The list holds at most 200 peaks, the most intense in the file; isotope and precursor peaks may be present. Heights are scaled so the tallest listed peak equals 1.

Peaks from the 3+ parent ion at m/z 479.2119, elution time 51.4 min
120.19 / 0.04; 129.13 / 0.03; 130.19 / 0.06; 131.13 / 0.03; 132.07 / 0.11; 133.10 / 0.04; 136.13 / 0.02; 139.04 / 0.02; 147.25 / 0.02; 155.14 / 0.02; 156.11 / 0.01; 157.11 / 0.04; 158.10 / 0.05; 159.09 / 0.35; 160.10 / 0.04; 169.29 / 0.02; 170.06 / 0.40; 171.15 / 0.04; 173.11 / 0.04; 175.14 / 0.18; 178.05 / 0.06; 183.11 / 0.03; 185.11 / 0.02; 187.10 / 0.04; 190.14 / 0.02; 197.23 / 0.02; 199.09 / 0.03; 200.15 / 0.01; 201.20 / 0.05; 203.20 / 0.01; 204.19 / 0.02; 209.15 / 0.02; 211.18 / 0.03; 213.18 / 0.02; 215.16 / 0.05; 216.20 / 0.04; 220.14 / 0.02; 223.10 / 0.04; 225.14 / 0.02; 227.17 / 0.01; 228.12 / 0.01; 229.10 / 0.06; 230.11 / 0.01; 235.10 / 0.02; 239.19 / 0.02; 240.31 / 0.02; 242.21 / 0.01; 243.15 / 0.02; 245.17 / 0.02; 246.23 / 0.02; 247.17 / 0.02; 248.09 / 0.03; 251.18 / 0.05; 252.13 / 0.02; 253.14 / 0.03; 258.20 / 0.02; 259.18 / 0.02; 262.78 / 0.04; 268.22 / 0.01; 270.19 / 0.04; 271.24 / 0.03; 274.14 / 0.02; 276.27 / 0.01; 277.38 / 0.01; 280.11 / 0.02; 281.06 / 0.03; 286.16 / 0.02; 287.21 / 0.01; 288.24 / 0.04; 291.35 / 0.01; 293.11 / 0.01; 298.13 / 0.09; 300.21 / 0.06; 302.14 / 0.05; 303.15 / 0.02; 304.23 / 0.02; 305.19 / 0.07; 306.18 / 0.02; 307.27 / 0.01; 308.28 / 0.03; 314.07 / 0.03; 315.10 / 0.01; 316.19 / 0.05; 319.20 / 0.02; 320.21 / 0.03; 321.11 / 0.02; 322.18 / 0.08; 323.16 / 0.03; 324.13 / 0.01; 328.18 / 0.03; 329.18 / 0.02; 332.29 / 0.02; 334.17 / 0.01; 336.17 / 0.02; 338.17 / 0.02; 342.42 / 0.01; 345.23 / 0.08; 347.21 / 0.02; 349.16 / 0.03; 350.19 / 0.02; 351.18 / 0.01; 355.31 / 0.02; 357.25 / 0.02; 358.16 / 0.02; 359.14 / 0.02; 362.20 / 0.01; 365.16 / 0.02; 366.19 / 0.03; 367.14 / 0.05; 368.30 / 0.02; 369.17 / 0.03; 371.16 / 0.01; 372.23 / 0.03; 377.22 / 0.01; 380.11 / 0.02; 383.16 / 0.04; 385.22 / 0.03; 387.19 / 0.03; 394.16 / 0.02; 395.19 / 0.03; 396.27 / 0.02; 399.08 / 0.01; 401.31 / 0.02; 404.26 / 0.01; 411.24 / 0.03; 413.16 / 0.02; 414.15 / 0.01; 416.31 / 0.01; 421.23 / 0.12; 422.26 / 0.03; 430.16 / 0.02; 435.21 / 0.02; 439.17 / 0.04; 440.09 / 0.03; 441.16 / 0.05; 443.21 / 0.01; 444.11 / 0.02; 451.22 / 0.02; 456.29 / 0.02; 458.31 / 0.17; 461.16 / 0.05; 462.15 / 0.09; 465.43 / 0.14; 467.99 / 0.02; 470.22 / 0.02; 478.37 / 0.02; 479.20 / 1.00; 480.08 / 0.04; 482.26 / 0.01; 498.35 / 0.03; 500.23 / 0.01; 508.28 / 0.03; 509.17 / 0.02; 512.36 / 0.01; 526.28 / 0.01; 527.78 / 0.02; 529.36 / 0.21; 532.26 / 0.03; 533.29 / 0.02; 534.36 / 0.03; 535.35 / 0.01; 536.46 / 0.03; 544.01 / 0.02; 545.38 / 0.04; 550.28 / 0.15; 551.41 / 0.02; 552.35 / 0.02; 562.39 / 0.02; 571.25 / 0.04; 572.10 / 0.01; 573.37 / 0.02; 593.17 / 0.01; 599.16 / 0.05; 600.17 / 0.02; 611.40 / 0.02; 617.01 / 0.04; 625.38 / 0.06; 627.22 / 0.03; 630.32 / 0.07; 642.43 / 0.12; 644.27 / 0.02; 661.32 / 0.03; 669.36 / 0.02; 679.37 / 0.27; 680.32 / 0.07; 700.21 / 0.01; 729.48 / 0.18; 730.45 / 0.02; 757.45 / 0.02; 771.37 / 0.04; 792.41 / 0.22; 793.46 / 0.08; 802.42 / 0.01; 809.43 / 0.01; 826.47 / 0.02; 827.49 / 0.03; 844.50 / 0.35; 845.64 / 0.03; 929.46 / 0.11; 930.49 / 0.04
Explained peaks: 175.14 -> y1; 322.18 -> y2; 421.23 -> y3; 550.28 -> y4; 679.37 -> y5; 792.41 -> y6; 929.46 -> y7; 465.43 -> y7^2; 545.38 -> y8^2; 625.38 -> y9^2; 644.27 -> b4; 157.11 -> y1-H2O; 158.10 -> y1-NH3; 305.19 -> y2-NH3; 120.19 -> immonium F; 159.09 -> immonium W; 422.26 -> y3+i; 551.41 -> y4+i; 680.32 -> y5+i; 793.46 -> y6+i; 930.49 -> y7+i
Rank 1: WC[Carbamidomethyl]C[Carbamidomethyl]HLEEVFR
Probability: 0.99
Also possible: n/a
Modified residues: carbamidomethylation on C2 and carbamidomethylation on C3
Calculated mass: 1434.6173 Da
Mass error: -2.4 ppm
Matched intensity: 24%
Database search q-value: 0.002
Taxon: Homo sapiens
Neutral mass: 1434.614 Da
Cleavage: one end was not made by the enzyme
Order not fixed by the main ion series: none

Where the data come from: Biological source: Homo sapiens. Sample conditions: run type: fraction series; strain: HCCLM3; material: cultured cells; health: hepatocellular carcinoma; medium: DMEM with 10% fetal bovine serum; extract: whole-cell lysate tryptic peptides, high-pH reversed-phase fractionated; fraction: 5. Protease for the digest: trypsin. MS2 spectra: HCD, acquired on Q Exactive HF. Expect fragment mass errors of up to 0.5 m/z.